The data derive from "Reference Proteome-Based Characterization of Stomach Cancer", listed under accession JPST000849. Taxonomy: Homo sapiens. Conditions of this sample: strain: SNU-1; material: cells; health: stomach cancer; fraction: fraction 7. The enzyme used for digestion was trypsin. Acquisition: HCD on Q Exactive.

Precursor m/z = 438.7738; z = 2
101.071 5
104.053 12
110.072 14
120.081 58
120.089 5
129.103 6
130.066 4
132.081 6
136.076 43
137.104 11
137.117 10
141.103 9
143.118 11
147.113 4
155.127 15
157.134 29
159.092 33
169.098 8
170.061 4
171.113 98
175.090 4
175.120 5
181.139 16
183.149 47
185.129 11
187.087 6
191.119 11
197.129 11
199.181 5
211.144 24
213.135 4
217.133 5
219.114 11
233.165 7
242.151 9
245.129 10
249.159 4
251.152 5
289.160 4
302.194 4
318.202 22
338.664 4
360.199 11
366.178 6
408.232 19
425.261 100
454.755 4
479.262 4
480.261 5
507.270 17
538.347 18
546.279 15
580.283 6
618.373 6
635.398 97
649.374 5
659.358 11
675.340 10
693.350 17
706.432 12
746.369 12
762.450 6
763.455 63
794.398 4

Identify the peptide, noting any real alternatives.
LGAPLPFR[+6.0201] (0.99)

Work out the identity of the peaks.
y3 425.261, b2 171.113, y5 635.398, y7 763.455, imm F 120.081, int PL-CO 183.149, int PL 211.144, y5²⁺ 318.202, y3-NH3 408.232, y4 538.347, y1 181.139, y6 706.432, a2 143.118, int PF 245.129, int AP-CO 141.103, b3 242.151, int AP 169.098, y5-NH3 618.373, int PF-CO 217.133